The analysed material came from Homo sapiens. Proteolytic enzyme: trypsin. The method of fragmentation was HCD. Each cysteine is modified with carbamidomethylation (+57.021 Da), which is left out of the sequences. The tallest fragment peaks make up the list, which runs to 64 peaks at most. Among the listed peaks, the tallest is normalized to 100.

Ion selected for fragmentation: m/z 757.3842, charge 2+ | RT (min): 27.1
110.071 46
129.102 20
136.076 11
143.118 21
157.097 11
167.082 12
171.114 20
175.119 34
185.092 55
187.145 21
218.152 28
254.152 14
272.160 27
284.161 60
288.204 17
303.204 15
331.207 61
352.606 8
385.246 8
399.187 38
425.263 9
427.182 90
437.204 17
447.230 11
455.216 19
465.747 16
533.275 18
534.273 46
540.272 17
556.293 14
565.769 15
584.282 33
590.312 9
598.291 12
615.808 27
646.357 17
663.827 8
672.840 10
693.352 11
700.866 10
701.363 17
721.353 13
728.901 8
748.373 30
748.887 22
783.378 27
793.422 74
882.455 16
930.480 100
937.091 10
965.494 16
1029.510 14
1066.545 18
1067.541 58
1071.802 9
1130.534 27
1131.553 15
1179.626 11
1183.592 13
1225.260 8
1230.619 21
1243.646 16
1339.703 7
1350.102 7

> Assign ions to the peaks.
175.119 = y1, 331.207 = y3, 533.275 = y5, 646.357 = y6, 793.422 = y7, 930.480 = y8, 465.747 = y8(2+), 1067.541 = y9, 534.273 = y9(2+), 1230.619 = y10, 615.808 = y10(2+), 700.866 = y12(2+), 185.092 = b2, 284.161 = b3, 447.230 = b4, 584.282 = b5, 721.353 = b6, 167.082 = b2-H2O, 157.097 = a2, 556.293 = a5, 693.352 = a6, 748.373 = p-H2O(2+), 143.118 = int. AV-CO, 171.114 = int. AV, 110.071 = imm H, 136.076 = imm Y, 701.363 = y12(2+) isotope

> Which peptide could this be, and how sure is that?
#1 (ac)-AAVYHHFISDGVR, very high, 99%